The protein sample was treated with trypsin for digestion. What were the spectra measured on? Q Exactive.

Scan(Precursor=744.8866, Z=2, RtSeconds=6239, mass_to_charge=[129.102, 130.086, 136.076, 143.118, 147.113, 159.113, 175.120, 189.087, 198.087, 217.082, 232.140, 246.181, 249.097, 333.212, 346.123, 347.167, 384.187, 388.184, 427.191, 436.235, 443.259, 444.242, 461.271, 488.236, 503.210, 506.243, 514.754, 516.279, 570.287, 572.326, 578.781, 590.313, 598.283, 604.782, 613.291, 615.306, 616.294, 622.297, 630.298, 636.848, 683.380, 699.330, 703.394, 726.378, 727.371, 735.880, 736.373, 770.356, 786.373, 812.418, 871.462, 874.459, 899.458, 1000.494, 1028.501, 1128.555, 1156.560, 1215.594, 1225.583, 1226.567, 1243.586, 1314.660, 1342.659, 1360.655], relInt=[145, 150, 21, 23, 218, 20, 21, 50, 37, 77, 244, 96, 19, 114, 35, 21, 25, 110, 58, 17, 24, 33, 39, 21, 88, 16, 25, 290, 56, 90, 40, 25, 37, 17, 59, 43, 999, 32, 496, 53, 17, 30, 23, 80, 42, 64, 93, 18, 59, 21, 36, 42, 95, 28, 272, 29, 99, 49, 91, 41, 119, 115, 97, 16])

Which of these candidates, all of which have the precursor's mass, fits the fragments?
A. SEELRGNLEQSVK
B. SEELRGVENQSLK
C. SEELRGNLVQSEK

A, i.e. SEELRGNLEQSVK. How many b and y ions does each candidate match? 21 for A, 8 for B and 12 for C.

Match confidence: 0.99
Peaks accounted for: {"1028.501": "b9", "147.113": "y1", "130.086": "y1-17", "129.102": "y1-18", "1243.586": "b11", "1314.660": "a12", "333.212": "y3", "1156.560": "b10", "1342.659": "b12", "246.181": "y2", "899.458": "b8", "736.373": "parent-17^2", "1225.583": "b11-18", "572.326": "y10^2", "217.082": "b2", "735.880": "parent-18^2", "613.291": "b11-18^2", "786.373": "b7", "636.848": "y11^2", "189.087": "a2", "1215.594": "a11", "615.306": "b5", "874.459": "y8", "1226.567": "b11-17", "578.781": "b10^2", "461.271": "y4", "598.283": "b5-17", "871.462": "a8", "346.123": "b3", "444.242": "y4-17", "622.297": "b11^2", "1128.555": "a10", "514.754": "b9^2", "590.313": "y5", "443.259": "y4-18", "703.394": "y6", "506.243": "b9-17^2"}